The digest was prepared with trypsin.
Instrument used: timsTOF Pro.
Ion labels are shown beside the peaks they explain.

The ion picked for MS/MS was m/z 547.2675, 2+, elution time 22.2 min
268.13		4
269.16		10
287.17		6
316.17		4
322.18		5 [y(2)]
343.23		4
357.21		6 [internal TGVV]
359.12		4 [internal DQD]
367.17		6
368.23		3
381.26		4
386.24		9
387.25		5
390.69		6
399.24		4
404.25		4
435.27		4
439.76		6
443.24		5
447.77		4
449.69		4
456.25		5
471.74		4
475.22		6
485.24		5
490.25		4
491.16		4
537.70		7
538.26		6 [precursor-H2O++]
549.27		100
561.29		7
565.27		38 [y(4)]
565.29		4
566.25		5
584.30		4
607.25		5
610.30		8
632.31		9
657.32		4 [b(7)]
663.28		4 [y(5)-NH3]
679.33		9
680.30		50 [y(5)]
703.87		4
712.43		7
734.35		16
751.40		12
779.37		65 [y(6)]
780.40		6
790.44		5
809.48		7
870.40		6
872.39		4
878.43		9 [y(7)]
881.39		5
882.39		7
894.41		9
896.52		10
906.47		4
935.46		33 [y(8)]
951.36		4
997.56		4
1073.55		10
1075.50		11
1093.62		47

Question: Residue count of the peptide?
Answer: It has 10 residues.

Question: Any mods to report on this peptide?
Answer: No.

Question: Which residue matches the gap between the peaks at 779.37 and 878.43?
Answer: Gap 99.06: valine (V), residue mass 99.07.

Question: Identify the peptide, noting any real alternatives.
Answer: GTGVVDQDFR (prob. 0.99)

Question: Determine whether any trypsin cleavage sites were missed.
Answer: The peptide contains none.

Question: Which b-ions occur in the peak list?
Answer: b7.

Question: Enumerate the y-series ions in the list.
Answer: y2, y4, y5, y6, y7 and y8.